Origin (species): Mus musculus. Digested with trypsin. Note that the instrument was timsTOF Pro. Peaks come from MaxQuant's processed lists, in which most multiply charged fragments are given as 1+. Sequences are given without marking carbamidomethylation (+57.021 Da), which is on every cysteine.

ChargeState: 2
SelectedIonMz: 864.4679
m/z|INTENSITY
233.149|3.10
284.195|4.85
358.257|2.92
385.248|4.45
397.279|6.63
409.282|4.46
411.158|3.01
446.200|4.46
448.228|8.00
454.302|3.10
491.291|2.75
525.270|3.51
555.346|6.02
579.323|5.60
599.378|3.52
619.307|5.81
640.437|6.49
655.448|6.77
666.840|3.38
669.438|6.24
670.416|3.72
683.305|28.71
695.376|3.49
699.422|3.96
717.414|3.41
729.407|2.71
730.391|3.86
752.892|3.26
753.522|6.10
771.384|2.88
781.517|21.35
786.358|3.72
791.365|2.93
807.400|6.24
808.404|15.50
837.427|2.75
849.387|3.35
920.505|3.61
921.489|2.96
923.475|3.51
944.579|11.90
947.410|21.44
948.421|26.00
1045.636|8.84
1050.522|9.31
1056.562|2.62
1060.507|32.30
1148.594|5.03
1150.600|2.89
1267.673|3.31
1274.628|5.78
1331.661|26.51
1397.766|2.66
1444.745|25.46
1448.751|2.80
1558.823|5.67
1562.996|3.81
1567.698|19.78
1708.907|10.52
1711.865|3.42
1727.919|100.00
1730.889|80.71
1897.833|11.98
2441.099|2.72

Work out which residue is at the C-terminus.
Lysine, i.e. K.

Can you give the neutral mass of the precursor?
1726.921 Da, i.e. (m/z − 1.00728) × 2.

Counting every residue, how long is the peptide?
Number of residues: 14.

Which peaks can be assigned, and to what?
284.195 [b3], 397.279 [b4], 454.302 [b5], 619.307 [y5-CH4SO], 683.305 [y5], 753.522 [a7], 781.517 [b7], 944.579 [b8], 947.410 [y7], 1045.636 [b9], 1060.507 [y8], 1274.628 [y9], 1331.661 [y10], 1444.745 [y11], 1727.919 [precursor]

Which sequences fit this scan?
VAIIGK(hib)IYTPM(ox)EYK
Assignment confidence: probable, 90%

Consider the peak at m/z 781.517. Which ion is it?
That peak, m/z 781.517, is b7: the first 7 residues (VAIIGKI), charge 1+.

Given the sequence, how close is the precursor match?
Against the calculated m/z of 864.4680, the error is -0.2 ppm.

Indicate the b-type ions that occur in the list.
b3, b4, b5, b7, b8 and b9.

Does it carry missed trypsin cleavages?
It has none.